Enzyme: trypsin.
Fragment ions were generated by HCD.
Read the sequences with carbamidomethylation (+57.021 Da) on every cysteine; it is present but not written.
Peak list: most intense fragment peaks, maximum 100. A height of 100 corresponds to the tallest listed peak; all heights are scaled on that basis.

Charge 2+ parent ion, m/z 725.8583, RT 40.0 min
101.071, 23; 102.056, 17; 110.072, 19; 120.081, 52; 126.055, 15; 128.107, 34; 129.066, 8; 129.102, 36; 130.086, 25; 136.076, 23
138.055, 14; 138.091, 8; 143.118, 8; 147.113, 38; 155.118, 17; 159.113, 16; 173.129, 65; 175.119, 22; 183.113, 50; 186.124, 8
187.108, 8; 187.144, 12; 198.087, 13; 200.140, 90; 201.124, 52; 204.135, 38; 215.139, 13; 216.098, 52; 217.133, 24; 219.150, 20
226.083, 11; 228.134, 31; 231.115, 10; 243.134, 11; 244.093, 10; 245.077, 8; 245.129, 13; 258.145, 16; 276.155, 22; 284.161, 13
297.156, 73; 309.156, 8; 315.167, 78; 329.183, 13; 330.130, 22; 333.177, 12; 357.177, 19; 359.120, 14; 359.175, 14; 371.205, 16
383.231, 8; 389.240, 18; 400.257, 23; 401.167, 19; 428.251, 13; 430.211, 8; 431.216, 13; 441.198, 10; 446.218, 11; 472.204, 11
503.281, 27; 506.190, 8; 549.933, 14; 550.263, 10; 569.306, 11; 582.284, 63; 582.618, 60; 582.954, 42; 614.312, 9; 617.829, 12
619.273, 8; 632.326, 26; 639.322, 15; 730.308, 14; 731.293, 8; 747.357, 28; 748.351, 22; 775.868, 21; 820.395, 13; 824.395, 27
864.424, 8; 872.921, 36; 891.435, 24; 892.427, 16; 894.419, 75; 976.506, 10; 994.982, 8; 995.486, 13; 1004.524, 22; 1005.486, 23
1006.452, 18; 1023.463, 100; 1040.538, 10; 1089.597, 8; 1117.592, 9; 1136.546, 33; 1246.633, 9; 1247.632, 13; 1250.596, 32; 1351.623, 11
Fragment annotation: {"y8": 1023.463, "b3": 315.167, "y7": 894.419, "b3-H2O": 297.156, "a2": 173.129, "b2": 201.124, "immonium F": 120.081, "b2-H2O": 183.113, "y1": 147.113, "y1-H2O": 129.102, "y9": 1136.546, "y10": 1250.596, "y6": 747.357, "y4": 503.281, "y5": 632.326, "y1-NH3": 130.086, "a4": 400.257, "y2": 276.155, "internal NIE": 357.177, "y3": 389.240, "immonium E": 102.056, "y2-H2O": 258.145, "internal DEN": 359.120, "b4": 428.251, "internal TNI": 329.183, "internal DENL": 472.204, "y5-H2O": 614.312, "internal FDEN": 506.190}
Proposed peptide: VTNIEFDENLEK
Match confidence: near certain, 99%
PTMs: none; Chemical formula: C63H99N15O24; Calculated mass: 1449.6987 Da; Mass error: +2.3 ppm; Explained intensity: 43%; Neutral mass: 1449.702 Da; Order not fixed by the main ion series: V1-T2